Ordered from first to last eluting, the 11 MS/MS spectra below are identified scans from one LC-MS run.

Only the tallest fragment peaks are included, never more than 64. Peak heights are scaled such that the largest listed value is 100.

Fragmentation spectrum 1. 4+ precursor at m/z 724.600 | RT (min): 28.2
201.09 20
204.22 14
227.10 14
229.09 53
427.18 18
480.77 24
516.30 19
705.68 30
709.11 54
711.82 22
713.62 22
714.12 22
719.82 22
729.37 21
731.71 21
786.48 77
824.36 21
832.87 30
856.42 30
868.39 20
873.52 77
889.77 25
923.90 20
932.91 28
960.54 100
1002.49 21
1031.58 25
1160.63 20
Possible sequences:
#1 NNTAK(gg)NHPGSDTSPEAEASSGGGGVALKK	fairly high, 90%
Ions assigned:
960.54 y11
873.52 y10
786.48 y9
229.09 b2
832.87 b15^2
932.91 b17^2
889.77 y27^3
1031.58 y12
480.77 y11^2
719.82 b13^2
824.36 b15-NH3^2
923.90 b17-H2O^2
868.39 b16^2
201.09 int(EA)
1160.63 y13
516.30 y12^2
427.18 int(PEAE)
227.10 int(PE)

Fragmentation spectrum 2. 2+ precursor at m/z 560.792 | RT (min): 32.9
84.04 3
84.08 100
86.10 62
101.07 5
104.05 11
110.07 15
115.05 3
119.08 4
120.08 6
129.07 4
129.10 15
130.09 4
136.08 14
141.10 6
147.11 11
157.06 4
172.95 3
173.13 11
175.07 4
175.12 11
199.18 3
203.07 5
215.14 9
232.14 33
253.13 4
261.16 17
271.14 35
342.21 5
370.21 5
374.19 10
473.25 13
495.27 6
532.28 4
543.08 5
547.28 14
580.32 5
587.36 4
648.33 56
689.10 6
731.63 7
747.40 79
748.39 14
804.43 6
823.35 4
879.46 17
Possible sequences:
#1 MK(gg)VTSLDGR	high, 99%
Ions assigned:
747.40 y7
86.10 L/I immonium
648.33 y6
232.14 y2
547.28 y5
473.25 b3
175.12 y1
104.05 M immonium
374.19 b2
495.27 y8^2
342.21 int(K(gg)V)

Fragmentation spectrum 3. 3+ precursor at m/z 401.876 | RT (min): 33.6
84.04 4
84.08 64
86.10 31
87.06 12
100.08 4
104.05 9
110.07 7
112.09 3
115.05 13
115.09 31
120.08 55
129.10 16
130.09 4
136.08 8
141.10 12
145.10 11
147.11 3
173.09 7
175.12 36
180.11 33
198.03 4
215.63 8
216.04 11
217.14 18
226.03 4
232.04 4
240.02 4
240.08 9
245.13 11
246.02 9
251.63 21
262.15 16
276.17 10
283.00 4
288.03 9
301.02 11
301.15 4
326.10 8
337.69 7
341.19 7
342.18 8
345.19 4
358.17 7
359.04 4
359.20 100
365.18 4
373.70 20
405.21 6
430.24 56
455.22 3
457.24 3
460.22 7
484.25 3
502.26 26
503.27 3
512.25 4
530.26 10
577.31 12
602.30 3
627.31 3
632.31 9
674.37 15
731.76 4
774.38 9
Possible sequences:
#1 ATK(gg)DPFAPSR	high, 99%
Ions assigned:
359.20 y3
430.24 y4
120.08 F immonium
175.12 y1
180.11 y3^2
502.26 a4
262.15 y2
674.37 y6
577.31 y5
245.13 y2-NH3
145.10 a2
530.26 b4
774.38 b6
215.63 y4^2
342.18 y3-NH3
341.19 y3-H2O
337.69 y6^2
173.09 b2
358.17 int(K(gg)D)
512.25 b4-H2O
627.31 b5
602.30 int(K(gg)DPF)
455.22 int(K(gg)DP)
112.09 R-NH3 immonium

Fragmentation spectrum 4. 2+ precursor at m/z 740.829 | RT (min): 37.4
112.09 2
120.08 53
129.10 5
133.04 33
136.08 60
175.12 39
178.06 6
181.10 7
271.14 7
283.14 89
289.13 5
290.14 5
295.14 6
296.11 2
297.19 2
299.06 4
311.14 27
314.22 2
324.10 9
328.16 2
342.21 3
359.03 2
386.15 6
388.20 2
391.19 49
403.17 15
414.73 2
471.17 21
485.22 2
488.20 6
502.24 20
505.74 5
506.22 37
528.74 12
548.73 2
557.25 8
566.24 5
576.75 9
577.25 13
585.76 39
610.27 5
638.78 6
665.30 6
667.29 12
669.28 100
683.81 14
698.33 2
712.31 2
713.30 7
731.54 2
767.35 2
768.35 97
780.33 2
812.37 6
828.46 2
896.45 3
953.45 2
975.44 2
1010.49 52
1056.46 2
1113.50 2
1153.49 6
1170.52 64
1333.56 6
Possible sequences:
#1 FYC(cam)K(gg)VYDTDR	high, 99%
Ions assigned:
669.28 y5
768.35 y6
283.14 a2
1170.52 y8
136.08 Y immonium
120.08 F immonium
1010.49 y7
391.19 y3
175.12 y1
585.76 y8^2
506.22 y4
133.04 C(cam) immonium
311.14 b2
471.17 b3
502.24 int(C(cam)K(gg)V)
403.17 int(C(cam)K(gg))
577.25 y8-NH3^2
667.29 y9^2
576.75 y8-H2O^2
324.10 int(YC(cam))
713.30 b4
1153.49 y8-NH3
812.37 b5
665.30 int(YC(cam)K(gg)V)
505.74 y7^2
290.14 y2
566.24 int(YC(cam)K(gg))
342.21 int(K(gg)V)
975.44 b6
296.11 int(YC(cam)-CO)
112.09 R-NH3 immonium
314.22 int(K(gg)V-CO)

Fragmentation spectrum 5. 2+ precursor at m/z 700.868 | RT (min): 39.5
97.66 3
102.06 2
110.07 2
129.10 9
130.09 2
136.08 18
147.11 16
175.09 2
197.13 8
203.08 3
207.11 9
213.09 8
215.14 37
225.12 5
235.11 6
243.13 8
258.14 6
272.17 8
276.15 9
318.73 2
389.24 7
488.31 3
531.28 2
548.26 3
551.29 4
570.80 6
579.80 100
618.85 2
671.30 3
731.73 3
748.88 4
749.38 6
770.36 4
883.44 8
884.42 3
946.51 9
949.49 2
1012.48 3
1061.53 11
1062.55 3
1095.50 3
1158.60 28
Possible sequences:
#1 ELPDSK(gg)EVLEK	high, 99%
Ions assigned:
579.80 y9^2
215.14 a2
1158.60 y9
147.11 y1
1061.53 y8
129.10 y1-H2O
946.51 y7
276.15 y2
213.09 int(PD)
243.13 b2
389.24 y3
258.14 y2-H2O
570.80 y9-H2O^2
225.12 b2-H2O
770.36 int(PDSK(gg)EV)
1012.48 b8
671.30 int(PDSK(gg)E)
488.31 y4
130.09 y1-NH3
102.06 a1
531.28 y8^2

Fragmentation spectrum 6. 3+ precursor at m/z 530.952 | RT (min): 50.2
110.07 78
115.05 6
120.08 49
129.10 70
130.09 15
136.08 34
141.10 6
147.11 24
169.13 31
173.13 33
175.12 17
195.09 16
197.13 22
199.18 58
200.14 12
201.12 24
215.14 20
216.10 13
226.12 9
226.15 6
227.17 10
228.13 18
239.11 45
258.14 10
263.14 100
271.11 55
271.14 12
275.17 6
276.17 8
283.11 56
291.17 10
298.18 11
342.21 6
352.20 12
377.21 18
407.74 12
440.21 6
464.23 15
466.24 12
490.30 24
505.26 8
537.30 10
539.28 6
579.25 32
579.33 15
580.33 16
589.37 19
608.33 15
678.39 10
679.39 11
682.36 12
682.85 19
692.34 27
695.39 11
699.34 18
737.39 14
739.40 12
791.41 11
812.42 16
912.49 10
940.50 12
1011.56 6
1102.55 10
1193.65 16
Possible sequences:
#1 AK(gg)QMFGPQVLTTR	fairly high, 90%
Ions assigned:
120.08 F immonium
490.30 y4
589.37 y5
377.21 y3
175.12 y1
407.74 y7^2
276.17 y2

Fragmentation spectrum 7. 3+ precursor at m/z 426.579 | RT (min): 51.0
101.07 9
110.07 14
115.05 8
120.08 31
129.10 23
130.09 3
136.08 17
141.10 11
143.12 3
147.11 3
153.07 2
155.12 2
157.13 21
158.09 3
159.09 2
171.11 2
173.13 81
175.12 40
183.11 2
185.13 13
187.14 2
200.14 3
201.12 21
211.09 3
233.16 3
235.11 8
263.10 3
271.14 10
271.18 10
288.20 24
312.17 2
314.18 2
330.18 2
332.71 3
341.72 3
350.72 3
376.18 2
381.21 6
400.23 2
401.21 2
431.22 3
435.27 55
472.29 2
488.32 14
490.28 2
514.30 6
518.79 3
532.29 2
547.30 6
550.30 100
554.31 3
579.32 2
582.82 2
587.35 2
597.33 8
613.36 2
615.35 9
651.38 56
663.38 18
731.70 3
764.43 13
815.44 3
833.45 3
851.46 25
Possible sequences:
#1 IAK(gg)STLDFIR	high, 99%
Ions assigned:
550.30 y4
435.27 y3
175.12 y1
120.08 F immonium
851.46 y7
288.20 y2
157.13 a2
663.38 y5
185.13 b2
764.43 y6
271.18 y2-NH3
615.35 b5
597.33 b5-H2O
235.11 int(DF-CO)
547.30 y8^2
514.30 b4
158.09 y1-NH3
263.10 int(DF)
833.45 y7-H2O
431.22 int(K(gg)ST)
587.35 a5
582.82 y9^2
532.29 y4-H2O
314.18 int(AK(gg))
376.18 int(LDF)
330.18 int(K(gg)S)
312.17 int(K(gg)S-H2O)

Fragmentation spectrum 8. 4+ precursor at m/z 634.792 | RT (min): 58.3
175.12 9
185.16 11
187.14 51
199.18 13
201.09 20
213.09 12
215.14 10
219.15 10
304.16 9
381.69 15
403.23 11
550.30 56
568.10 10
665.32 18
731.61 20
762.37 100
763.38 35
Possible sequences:
#1 AEFVWHK(gg)LSADNM(ox)DPDFVER	fairly high, 90%
Ions assigned:
762.37 y6
550.30 y4
201.09 b2
665.32 y5
381.69 y6^2
213.09 int(DP)
403.23 y3
175.12 y1
304.16 y2

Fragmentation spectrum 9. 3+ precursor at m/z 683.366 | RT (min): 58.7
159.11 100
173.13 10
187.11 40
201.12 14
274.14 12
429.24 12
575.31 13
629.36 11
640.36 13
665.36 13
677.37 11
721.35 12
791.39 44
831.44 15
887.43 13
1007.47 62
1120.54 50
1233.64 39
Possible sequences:
#1 SVSISK(gg)VLLSEDTSGGNIK	fairly high, 90%
Ions assigned:
159.11 a2
1007.47 y10
1120.54 y11
791.39 y8
187.11 b2
1233.64 y12
831.44 y15^2
201.12 int(SI)
575.31 y6
429.24 int(SK(gg)V)
274.14 b3
629.36 b11^2
677.37 prec-H2O^3
173.13 int(SI-CO)

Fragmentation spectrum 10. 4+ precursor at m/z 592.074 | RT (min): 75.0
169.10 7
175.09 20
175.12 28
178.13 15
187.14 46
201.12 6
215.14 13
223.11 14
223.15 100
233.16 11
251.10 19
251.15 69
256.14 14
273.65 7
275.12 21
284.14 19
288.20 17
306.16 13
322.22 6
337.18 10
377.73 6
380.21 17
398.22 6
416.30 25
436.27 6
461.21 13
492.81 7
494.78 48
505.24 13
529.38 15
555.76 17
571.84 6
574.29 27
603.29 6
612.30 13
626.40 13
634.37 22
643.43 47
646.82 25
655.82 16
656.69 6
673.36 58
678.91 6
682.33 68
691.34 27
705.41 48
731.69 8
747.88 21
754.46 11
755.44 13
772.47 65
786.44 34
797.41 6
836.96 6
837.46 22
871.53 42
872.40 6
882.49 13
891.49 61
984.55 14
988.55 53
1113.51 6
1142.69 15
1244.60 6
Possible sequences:
#1 HIFWGSGSHTLSALVENLKLR	high, 99%
Ions assigned:
223.15 a2
251.15 b2
682.33 b13-H2O^2
772.47 y6
891.49 y17^2
643.43 y5
187.14 int(TL-CO)
871.53 y7
175.12 y1
691.34 b13^2
646.82 b12-H2O^2
416.30 y3
747.88 b14^2
555.76 b10^2
288.20 y2
380.21 b3-H2O
655.82 b12^2
1142.69 y10
529.38 y4
612.30 b11^2
626.40 y5-NH3
215.14 int(TL)
755.44 y6-NH3
882.49 y17-H2O^2
505.24 b9^2
754.46 y6-H2O
492.81 y8^2
398.22 b3
797.41 b15^2
678.91 y12^2
377.73 y6-H2O^2
872.40 b8
603.29 b11-H2O^2
201.12 int(LS)
436.27 y7^2
656.69 y18^3
322.22 y5^2
571.84 y10^2

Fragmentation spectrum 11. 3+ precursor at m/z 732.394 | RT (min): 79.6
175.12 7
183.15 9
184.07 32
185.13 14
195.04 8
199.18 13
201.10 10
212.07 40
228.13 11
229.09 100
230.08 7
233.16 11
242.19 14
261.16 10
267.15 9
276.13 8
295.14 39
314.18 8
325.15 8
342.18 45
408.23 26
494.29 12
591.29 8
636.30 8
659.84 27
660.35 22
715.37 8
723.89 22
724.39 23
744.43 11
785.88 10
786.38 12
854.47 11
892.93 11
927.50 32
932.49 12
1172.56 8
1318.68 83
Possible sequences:
#1 NNIFFIKPSDFQHLSFLK	fairly high, 90%
Ions assigned:
229.09 b2
1318.68 y11
342.18 b3
212.07 b2-NH3
295.14 int(FF)
927.50 y15^2
659.84 y11^2
408.23 int(IFF)
724.39 y12^2 isotope
723.89 y12^2
242.19 y2-H2O
494.29 y4
786.38 b13-NH3^2
233.16 int(IF-CO)
854.47 y7-H2O
744.43 y6
228.13 int(NI)
261.16 int(IF)
201.10 a2
785.88 b13-H2O^2
267.15 int(FF-CO)
276.13 int(FQ)
314.18 a3
715.37 y12-NH3^2
325.15 b3-NH3
636.30 b5

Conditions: Sampled organism(s): Mus musculus. Urea lysis, DTT reduction, iodoacetamide alkylation, trypsin digestion, C18 desalting, K-ε-GG antibody enrichment (PTMScan); nanoLC on 30 cm C18 column, Q Exactive Plus data-dependent top 10, positive mode. Conditions of this sample: material: macrophages; treatment: lipopolysaccharide; extract: K-ε-GG ubiquitin remnant peptide enrichment. Proteins were cut into peptides with trypsin. Dissociation method: HCD.